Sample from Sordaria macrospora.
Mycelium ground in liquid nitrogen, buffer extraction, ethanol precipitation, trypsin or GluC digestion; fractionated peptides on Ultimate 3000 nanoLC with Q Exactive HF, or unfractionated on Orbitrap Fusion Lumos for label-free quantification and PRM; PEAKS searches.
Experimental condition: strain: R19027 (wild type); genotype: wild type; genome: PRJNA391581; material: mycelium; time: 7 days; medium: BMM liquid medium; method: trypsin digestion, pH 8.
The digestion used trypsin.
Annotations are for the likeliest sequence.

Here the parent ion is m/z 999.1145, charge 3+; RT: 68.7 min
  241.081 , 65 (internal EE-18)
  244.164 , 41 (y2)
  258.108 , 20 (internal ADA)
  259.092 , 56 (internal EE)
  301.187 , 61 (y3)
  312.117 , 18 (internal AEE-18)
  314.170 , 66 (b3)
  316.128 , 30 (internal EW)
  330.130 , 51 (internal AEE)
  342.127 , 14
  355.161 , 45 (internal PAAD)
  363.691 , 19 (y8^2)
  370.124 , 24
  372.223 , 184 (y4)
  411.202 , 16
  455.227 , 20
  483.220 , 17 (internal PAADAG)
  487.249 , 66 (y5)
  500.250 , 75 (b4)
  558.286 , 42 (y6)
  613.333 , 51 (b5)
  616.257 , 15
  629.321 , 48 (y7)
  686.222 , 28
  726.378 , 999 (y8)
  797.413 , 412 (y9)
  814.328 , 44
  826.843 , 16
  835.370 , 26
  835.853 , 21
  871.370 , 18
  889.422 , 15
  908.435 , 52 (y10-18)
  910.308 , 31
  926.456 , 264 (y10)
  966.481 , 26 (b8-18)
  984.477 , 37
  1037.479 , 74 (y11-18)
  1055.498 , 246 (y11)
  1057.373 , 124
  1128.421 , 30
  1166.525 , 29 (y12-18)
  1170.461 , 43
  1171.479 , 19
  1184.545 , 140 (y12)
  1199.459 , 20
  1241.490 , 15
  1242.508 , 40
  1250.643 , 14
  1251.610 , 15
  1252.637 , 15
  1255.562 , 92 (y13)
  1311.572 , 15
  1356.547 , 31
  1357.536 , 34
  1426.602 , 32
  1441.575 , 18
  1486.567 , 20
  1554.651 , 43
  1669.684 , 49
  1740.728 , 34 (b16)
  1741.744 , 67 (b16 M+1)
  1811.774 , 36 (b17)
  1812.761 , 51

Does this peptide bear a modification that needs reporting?
No, none.

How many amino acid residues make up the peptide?
The peptide is 29 residues long.

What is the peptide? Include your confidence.
AIEWLFSHPDDDGADAAEEEAPAADAGPK
Confidence: 99%

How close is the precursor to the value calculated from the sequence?
From the calculated m/z, 999.1125, an error of +2.0 ppm follows.

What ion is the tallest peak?
m/z 726.378, ion y8, the last 8 residues (PAADAGPK), charge 1+.

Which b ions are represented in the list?
b3, b4, b5, b16 and b17.